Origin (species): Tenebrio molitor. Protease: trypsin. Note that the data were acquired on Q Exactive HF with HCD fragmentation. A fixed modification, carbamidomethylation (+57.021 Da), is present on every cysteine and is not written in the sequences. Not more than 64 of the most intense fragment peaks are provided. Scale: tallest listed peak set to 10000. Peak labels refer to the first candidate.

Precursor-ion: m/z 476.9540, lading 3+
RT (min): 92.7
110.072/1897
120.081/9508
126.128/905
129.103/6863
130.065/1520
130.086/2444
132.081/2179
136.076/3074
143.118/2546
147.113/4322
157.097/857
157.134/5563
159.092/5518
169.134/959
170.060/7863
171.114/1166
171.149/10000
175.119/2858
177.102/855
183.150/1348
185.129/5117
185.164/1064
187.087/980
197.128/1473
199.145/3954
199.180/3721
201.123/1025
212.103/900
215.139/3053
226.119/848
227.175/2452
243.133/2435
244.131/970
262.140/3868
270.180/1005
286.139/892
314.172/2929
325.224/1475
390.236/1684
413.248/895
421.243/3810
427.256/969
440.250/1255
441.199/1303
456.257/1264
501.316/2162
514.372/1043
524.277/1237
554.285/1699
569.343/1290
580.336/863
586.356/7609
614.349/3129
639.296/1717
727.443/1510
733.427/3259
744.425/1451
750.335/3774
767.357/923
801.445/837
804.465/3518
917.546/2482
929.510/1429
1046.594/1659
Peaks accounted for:
y1: 147.113
y2: 262.140
y3: 390.236
y5: 586.356
y6: 733.427
y7: 804.465
y8: 917.546
y9: 1046.594
y10(2+): 580.336
b2: 199.145
b3: 270.180
y1-18: 129.103
y1-17: 130.086
y2-18: 244.131
a2: 171.149
ALE internal: 314.172
PVK internal: 325.224
ALEL internal: 427.256
PVKD internal: 440.250
imm(F): 120.081
Candidate sequences:
1. VVALELAFPVKDK | 99%
Theoretical neutral mass: 1427.8388 Da
Matched intensity: 43%
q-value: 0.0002
Observed mass: 1427.840 Da